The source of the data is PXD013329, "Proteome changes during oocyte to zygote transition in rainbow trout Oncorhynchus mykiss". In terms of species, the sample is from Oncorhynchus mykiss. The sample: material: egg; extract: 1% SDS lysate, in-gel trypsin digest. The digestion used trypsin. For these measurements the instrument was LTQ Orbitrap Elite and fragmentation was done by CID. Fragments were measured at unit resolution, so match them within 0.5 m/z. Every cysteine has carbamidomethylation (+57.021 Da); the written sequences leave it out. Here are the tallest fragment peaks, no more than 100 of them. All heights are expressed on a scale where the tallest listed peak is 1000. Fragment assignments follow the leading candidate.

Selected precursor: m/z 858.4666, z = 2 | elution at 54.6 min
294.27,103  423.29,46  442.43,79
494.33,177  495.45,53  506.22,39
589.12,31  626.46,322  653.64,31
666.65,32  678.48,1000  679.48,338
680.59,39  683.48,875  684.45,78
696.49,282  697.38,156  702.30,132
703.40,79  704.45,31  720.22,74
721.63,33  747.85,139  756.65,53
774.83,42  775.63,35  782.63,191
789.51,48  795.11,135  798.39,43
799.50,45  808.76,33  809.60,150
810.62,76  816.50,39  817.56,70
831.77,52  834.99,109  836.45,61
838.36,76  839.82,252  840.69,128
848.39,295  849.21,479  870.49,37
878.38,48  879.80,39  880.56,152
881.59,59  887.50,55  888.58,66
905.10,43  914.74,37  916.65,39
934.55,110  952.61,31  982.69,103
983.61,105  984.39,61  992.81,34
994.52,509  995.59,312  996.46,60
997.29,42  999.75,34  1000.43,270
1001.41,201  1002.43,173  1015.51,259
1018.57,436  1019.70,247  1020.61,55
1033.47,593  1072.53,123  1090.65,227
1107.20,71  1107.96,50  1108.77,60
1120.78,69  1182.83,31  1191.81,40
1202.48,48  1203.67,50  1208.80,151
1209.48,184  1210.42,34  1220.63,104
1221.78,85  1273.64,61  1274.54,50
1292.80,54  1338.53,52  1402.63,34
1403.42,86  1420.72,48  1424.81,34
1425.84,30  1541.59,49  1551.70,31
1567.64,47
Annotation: y(4) 442.43, y(6) +PS 626.46, y(7) +G 683.48, y(8) +V 782.63, y(10) +GL 952.61, y(12) +ET 1182.83, b(9) 934.55, b(10) +V 1033.47, b(11) +G 1090.65, b(9)-H2O 916.65, b(15)-H2O 1424.81, precursor-H2O^2 849.21, y(7)+i 684.45, b(15)-H2O+i 1425.84
Best match: TFITAETGLVGPSPAVR
Confidence in the match: very low
Measured neutral mass: 1714.919 Da